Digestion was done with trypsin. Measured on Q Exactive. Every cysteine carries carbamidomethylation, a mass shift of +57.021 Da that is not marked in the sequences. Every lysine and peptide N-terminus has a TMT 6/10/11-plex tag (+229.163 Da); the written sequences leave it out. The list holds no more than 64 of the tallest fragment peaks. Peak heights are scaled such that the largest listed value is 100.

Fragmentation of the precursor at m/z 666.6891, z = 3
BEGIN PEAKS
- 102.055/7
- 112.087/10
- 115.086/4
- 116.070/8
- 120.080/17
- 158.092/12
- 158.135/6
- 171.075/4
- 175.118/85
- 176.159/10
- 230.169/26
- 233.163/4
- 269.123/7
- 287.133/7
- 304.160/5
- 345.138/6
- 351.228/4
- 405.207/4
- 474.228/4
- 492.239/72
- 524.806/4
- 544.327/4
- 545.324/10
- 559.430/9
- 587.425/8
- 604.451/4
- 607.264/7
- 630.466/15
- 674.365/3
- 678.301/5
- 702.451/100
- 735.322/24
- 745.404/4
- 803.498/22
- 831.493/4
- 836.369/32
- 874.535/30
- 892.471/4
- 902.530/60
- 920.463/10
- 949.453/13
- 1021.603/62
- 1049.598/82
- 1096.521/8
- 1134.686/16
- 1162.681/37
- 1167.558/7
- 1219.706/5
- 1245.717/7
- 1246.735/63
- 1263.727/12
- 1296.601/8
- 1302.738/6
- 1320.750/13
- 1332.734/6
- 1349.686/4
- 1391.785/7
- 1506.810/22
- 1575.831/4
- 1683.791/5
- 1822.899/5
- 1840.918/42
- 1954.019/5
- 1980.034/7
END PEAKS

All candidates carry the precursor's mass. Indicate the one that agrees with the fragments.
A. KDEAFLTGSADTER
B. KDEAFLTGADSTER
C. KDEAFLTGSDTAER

Select B (KDEAFLTGADSTER). Matched b and y ions per candidate: 18 for A, 22 for B and 17 for C.

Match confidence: 99%
Assignments: 102.06 [Imm-E], 112.09 [Imm-R-NH3], 120.08 [Imm-F], 158.09 [y1-NH3], 175.12 [y1], 230.17 [whole tag], 287.13 [y2-NH3], 304.16 [y2], 345.14 [int. TGAD], 405.21 [y3], 474.23 [y4-H2O], 492.24 [y4], 559.43 [a1], 587.43 [b1], 607.26 [y5], 678.30 [y6], 702.45 [b2], 735.32 [y7], 745.40 [b10-NH3++], 803.50 [a3], 831.49 [b3], 836.37 [y8], 874.54 [a4], 902.53 [b4], 949.45 [y9], 1021.60 [a5], 1049.60 [b5], 1096.52 [y10], 1134.69 [a6], 1162.68 [b6], 1167.56 [y11], 1245.72 [b7-H2O], 1263.73 [b7], 1296.60 [y12], 1302.74 [b8-H2O], 1320.75 [b8], 1391.79 [b9], 1506.81 [b10], 1575.83 [b11-H2O]